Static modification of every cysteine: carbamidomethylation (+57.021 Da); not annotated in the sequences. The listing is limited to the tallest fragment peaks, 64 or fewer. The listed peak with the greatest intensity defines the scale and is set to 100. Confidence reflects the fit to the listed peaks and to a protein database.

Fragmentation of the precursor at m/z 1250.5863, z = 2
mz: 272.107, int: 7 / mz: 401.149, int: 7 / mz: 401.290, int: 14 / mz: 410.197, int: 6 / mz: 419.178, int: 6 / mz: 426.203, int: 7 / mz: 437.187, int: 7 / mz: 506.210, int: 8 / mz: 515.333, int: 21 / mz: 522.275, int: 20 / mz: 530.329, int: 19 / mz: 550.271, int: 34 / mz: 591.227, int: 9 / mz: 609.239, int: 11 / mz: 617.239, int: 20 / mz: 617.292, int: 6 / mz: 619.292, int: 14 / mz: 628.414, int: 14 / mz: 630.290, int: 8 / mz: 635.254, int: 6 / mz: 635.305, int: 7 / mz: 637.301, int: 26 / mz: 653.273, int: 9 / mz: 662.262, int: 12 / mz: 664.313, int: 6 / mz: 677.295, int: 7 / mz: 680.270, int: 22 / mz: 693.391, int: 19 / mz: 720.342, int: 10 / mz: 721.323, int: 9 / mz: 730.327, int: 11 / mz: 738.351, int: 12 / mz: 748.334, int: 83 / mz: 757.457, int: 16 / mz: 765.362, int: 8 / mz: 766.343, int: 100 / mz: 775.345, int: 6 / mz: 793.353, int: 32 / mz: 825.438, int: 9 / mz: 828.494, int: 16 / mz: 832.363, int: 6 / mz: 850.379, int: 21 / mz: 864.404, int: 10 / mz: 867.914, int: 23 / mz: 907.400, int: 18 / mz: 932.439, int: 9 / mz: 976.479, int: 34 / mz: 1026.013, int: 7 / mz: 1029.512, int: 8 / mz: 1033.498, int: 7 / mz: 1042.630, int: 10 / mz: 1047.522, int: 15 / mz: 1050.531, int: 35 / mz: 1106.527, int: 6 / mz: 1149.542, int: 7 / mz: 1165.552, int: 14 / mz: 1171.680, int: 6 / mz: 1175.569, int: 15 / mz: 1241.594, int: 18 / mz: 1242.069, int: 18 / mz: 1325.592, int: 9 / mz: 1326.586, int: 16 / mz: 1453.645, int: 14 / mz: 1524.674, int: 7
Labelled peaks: 401.290 = y3 +LVR[+14.0157] | 530.329 = y4 +E | 693.391 = y5 +Y | 1050.531 = y8 +PEM | 1165.552 = y9 +D | 1325.592 = y10 +C | 1453.645 = y11 +Q | 1524.674 = y12 +A | 867.914 = y14(2+) +PL | 932.439 = y15(2+) +E | 1149.542 = y19(2+) | 437.187 = b4 | 550.271 = b5 +L | 637.301 = b6 +S | 766.343 = b7 +E | 976.479 = b9 +PL | 1047.522 = b10 +A | 1175.569 = b11 +Q | 1033.498 = y8-NH3 | 272.107 = b3-H2O | 419.178 = b4-H2O | 619.292 = b6-H2O | 748.334 = b7-H2O | 1029.512 = b10-H2O | 522.275 = a5 | 738.351 = a7 | 1241.594 = parent-H2O(2+) | 1242.069 = parent-NH3(2+)
Candidates, best first:
1. MASFLSEPLAQCDPEMYELVR[+14.0157] [0.50]
2. MASFLSEPLAQCDPEMYE[+14.0157]LVR [0.35]

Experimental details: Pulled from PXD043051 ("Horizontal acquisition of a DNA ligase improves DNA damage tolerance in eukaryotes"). Sample organism: Adineta vaga. Proteins were proteolysed with trypsin. Spectrometer: timsTOF Pro.